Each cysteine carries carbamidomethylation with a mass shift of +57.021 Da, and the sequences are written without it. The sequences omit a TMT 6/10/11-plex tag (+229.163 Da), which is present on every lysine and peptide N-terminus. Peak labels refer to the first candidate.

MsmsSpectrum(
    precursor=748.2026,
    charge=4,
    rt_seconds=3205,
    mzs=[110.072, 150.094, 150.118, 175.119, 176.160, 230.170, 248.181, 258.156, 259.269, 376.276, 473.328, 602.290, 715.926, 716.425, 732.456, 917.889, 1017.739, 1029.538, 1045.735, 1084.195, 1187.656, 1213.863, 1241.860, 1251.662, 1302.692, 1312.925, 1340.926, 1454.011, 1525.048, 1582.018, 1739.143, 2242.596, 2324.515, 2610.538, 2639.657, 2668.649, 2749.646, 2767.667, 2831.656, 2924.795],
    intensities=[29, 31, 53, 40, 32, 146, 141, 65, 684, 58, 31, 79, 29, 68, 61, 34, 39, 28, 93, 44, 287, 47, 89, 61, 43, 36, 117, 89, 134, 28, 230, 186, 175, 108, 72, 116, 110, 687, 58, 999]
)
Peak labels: y1 175.119 | intact tag 230.170 | y2-CH4SO 258.156 | y5-CH4SO 602.290 | a3 1017.739 | b3 1045.735 | y8-CH4SO 1187.656 | a5 1213.863 | b5 1241.860 | y8 1251.662 | y9-CH4SO 1302.692 | a6 1312.925 | b6 1340.926 | b7 1454.011 | b8 1525.048 | b10 1739.143 | b13 2324.515 | b16 2668.649
Potential peptides:
1) TKKPVVLAVN[Deamidated]KLDNTEM[Oxidation]R [fairly high]
PTMs: deamidation on N10 and oxidation on M17 | Error: -0.1 ppm | Share of listed intensity explained: 35% | Bonds covered: 9 of 17 | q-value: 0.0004 | Protein match: GTPase Der (der, P50743) | Residues: 110-127 | Neutral mass: 2988.781 Da

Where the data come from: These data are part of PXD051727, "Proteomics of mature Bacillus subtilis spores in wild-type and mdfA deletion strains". The sample comes from Bacillus subtilis PY79. Conditions of this sample: strain: PY79; material: mature spores; extract: high pH reversed-phase peptide fraction; fraction: 7. Protease for the digest: trypsin. Which instrument? Orbitrap Fusion.